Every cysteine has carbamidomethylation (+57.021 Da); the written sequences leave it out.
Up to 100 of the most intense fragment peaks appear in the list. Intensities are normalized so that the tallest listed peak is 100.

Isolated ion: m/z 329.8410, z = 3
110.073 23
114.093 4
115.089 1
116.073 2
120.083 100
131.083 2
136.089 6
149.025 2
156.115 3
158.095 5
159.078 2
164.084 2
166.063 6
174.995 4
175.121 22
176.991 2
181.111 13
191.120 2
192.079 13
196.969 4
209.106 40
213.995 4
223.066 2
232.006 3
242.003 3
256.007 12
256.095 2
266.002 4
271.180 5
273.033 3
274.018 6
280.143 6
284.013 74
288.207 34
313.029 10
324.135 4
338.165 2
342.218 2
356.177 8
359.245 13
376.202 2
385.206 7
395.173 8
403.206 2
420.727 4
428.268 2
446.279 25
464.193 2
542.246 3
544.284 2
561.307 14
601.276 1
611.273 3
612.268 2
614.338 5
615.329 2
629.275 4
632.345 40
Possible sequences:
  FAHADSALR | 99%
Molecular formula: C43H66N14O13
Precursor error: +7.9 ppm
Share of listed intensity explained: 68%
Backbone bonds with an ion: 8 of 8
Protein's organism: Homo sapiens
Assigned peaks: 120.083 -> immonium F, 209.106 -> internal AH, 632.345 -> y_6, 288.207 -> y_2, 446.279 -> y_4, 110.073 -> immonium H, 175.121 -> y_1, 561.307 -> y_5, 359.245 -> y_3, 181.111 -> internal AH-CO, 356.177 -> b_3, 395.173 -> internal AHAD, 385.206 -> y_7++, 280.143 -> internal AHA, 271.180 -> y_2-NH3, 158.095 -> y_1-NH3, 614.338 -> y_6-H2O, 420.727 -> y_8++, 629.275 -> b_6, 324.135 -> internal HAD, 542.246 -> b_5, 191.120 -> a_2, 338.165 -> b_3-H2O, 428.268 -> y_4-H2O, 131.083 -> internal SA-CO, 376.202 -> y_7-H2O++, 159.078 -> internal SA, 544.284 -> y_5-NH3, 342.218 -> y_3-NH3

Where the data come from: Sample origin: Homo sapiens. Note that fragmentation was by HCD.